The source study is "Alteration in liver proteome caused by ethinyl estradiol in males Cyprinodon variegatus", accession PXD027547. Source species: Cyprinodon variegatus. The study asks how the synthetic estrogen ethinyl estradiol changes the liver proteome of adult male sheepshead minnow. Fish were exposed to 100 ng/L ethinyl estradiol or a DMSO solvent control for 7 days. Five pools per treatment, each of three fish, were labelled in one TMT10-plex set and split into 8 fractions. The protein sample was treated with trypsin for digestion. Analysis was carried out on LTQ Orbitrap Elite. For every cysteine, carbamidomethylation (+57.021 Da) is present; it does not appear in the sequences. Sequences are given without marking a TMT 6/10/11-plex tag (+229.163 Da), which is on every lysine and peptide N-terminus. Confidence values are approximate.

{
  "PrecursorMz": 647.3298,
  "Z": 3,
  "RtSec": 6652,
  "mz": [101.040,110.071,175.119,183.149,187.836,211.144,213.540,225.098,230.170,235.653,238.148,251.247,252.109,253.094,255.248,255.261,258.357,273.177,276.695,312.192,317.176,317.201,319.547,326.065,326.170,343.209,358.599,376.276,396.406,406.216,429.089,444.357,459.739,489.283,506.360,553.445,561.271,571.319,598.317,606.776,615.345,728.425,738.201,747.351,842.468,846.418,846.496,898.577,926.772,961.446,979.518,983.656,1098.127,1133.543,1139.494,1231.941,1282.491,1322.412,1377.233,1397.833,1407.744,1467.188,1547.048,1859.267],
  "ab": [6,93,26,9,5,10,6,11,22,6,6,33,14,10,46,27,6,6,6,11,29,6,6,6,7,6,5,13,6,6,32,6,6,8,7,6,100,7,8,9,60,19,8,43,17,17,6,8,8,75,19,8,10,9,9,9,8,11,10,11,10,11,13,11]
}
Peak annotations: immonium H (110.071) | y1 (175.119) | internal LP-CO (183.149) | internal LP (211.144) | internal DH-CO (225.098) | cleaved tag (230.170) | internal HN (252.109) | internal DH (253.094) | internal PLT (312.192) | b1 (317.201) | b3 (561.271) | y5-NH3 (598.317) | b8++ (606.776) | y5 (615.345) | y6 (728.425) | b4 (747.351) | y7 (842.468) | b5 (846.418) | b6 (961.446) | y8 (979.518)
Peptide: SEDWVDHNLPLTER - near certain
PTMs: only the fixed ones | Molecular formula: C82[13C]4H131N22[15N]O28 | Intensity explained: 55% | Species: Cyprinodon variegatus | Neutral mass: 1938.968 Da | Order not fixed by the main ion series: E2-D3, P10-E13